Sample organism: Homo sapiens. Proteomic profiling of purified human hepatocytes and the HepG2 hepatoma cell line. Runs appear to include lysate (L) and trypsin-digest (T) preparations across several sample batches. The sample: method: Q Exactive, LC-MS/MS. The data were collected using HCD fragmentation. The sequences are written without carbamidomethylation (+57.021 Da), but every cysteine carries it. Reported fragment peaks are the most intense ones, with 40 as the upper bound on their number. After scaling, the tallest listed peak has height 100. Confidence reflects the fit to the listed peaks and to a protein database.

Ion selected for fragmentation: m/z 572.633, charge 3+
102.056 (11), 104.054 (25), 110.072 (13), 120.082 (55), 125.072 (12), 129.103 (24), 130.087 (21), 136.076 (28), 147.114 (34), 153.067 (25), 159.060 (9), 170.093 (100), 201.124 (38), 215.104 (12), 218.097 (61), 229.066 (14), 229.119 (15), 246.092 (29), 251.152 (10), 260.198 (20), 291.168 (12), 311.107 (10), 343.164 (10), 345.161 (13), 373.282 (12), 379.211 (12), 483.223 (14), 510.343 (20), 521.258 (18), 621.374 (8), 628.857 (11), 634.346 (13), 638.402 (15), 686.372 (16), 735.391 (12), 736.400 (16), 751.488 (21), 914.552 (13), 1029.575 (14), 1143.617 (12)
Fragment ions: 147.114 y(1), 260.198 y(2), 373.282 y(3), 510.343 y(4), 638.402 y(5), 751.488 y(6), 914.552 y(7), 1029.575 y(8), 1143.617 y(9), 628.857 y(10)^2, 686.372 y(11)^2, 246.092 b(2), 345.161 b(3), 129.103 y(1)-H2O, 130.087 y(1)-NH3, 621.374 y(5)-NH3, 229.066 b(2)-NH3, 218.097 a(2), 201.124 internal DL-CO, 215.104 internal VD, 229.119 internal DL, 251.152 internal HI, 343.164 internal DLN, 379.211 internal LQH, 104.054 imm M, 110.072 imm H, 136.076 imm Y
Sequence: NMVDLNDYLQHILK, confident
Mods: none
Molecular formula: C76H122N20O23S
Monoisotopic mass: 1714.8712 Da
Bonds covered: 12 of 13
Species: Homo sapiens
Neutral mass: 1714.877 Da
Stretches of unproven order: N1-M2